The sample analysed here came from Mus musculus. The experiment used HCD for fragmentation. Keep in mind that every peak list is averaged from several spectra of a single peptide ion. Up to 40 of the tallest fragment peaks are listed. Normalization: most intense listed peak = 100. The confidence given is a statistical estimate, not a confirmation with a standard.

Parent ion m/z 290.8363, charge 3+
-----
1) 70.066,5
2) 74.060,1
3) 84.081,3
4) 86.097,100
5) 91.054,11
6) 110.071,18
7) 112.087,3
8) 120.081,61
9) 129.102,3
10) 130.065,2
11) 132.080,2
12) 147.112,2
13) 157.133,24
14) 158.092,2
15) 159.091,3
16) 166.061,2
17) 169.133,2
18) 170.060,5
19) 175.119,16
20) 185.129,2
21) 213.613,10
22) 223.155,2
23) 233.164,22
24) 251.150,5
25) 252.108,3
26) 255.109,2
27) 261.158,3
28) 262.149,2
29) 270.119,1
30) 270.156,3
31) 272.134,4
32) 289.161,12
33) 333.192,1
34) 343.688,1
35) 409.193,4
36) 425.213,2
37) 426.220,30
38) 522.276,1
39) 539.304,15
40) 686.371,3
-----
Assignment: ALFLHNR
Match probability: 99%
PTMs: none; Monoisotopic mass: 869.4872 Da; Matched intensity: 87%
Annotated peaks: 175.119 -> y1; 289.161 -> y2; 426.220 -> y3; 213.613 -> y3^2+; 539.304 -> y4; 270.156 -> y4^2+; 686.371 -> y5; 343.688 -> y5^2+; 185.129 -> b2; 158.092 -> y1-NH3; 272.134 -> y2-NH3; 409.193 -> y3-NH3; 522.276 -> y4-NH3; 157.133 -> a2; 223.155 -> int(LH-CO); 233.164 -> int(LF-CO); 251.150 -> int(LH); 252.108 -> int(HN); 261.158 -> int(LF); 86.097 -> immonium L/I; 110.071 -> immonium H; 112.087 -> immonium R-NH3; 120.081 -> immonium F